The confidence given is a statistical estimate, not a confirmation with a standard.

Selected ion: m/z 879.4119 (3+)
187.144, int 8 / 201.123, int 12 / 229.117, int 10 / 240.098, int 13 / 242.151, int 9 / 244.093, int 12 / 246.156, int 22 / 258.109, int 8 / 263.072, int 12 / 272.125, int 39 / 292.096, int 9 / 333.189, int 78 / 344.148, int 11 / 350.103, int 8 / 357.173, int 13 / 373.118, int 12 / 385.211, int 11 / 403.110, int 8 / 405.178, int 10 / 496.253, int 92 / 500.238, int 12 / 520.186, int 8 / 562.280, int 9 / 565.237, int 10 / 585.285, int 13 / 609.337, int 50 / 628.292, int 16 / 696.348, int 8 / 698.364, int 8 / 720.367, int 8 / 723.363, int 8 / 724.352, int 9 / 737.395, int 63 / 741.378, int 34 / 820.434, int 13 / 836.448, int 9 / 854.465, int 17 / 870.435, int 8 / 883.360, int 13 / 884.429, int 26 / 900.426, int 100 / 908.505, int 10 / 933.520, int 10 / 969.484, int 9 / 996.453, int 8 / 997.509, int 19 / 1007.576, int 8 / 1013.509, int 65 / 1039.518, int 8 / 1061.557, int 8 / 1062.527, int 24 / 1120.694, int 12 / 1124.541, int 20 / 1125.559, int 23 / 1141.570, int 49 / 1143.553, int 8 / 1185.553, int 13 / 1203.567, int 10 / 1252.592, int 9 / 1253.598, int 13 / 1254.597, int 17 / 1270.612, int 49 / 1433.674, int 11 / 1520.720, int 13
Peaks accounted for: 246.156 -> y2; 333.189 -> y3; 496.253 -> y4; 609.337 -> y5; 737.395 -> y6; 900.426 -> y7; 1013.509 -> y8; 1141.570 -> y9; 1270.612 -> y10; 1433.674 -> y11; 1520.720 -> y12; 272.125 -> b3; 385.211 -> b4; 500.238 -> b5; 628.292 -> b6; 741.378 -> b7; 854.465 -> b8; 969.484 -> b9; 1203.567 -> b11; 720.367 -> y6-NH3; 1124.541 -> y9-NH3; 562.280 -> y9-H2O++; 1252.592 -> y10-H2O; 996.453 -> y16-NH3++; 723.363 -> b7-H2O; 724.352 -> b7-NH3; 836.448 -> b8-H2O; 1185.553 -> b11-H2O; 201.123 -> int. DL-CO; 229.117 -> int. DL; 240.098 -> int. EQ-H2O; 242.151 -> int. QL; 244.093 -> int. DQ; 258.109 -> int. EQ; 263.072 -> int. DM(+15.99); 292.096 -> int. M(+31.99)Q; 344.148 -> int. DLD; 350.103 -> int. DM(+15.99)S; 405.178 -> int. QLM(+31.99); 1253.598 -> y10-H2O iso1; 1254.597 -> y10-H2O iso2
Likeliest peptide: GVDLDQLLDM(+15.99)SYEQLM(+31.99)QLYSAR (90%)
PTMs: oxidation on M10 and dioxidation on M16
Theoretical neutral mass: 2635.2146 Da
Precursor mass error: -0.3 ppm
Matched intensity: 78%
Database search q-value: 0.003
Organism: Homo sapiens
Precursor neutral mass: 2635.214 Da

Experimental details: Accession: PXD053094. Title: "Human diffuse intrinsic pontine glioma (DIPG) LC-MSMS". Species of origin: Homo sapiens. Experimental condition: material: anti-Flag immunoprecipitate from whole-cell lysate; extract: Flag affinity pull-down, SDS-PAGE gel bands. Enzyme used for proteolysis: trypsin. Mass spectrometer Q Exactive HF, fragmentation HCD.